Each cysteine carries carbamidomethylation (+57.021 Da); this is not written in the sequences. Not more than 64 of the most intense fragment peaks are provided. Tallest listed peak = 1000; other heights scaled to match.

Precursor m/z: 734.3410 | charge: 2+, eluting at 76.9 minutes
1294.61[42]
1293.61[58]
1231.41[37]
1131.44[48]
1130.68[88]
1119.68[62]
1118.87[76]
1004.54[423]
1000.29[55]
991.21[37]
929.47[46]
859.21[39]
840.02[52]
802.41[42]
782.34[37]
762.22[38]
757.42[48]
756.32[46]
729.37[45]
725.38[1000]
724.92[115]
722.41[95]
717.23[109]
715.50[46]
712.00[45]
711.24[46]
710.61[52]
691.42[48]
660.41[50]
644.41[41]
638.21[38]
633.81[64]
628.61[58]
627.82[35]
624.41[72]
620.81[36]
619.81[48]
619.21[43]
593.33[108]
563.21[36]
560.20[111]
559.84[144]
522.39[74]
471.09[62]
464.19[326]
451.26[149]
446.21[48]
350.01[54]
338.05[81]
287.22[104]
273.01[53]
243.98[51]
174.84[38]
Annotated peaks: 725.38 (prec-H2O++), 1004.54 (y9), 464.19 (b4), 451.26 (y3), 559.84 (y10++), 593.33 (y5), 722.41 (y6), 1130.68 (b11), 338.05 (y2), 522.39 (y4), 624.41 (y11++), 1293.61 (b12), 350.01 (b3), 446.21 (b4-H2O), 929.47 (b9-NH3), 729.37 (b7-NH3), 1294.61 (b12 isotope)
Proposed peptide: YGENPGQEAALYR
Match confidence: very strong, 99%
Modified residues: none | Theoretical neutral mass: 1466.6790 Da | Bond coverage: 9 of 12 | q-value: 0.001 | Observed mass: 1466.667 Da | Stretches of unproven order: Y1-G2, P5-Q7

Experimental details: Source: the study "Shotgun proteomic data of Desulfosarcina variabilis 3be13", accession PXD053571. The sample is from Desulfosarcina variabilis str. Montpellier. Sample details: strain: 3be13; material: cell pellet. The digesting enzyme was trypsin. The instrument used was Bruker Daltonics amaZon series. The fragment scans are low resolution (about ±0.5 m/z).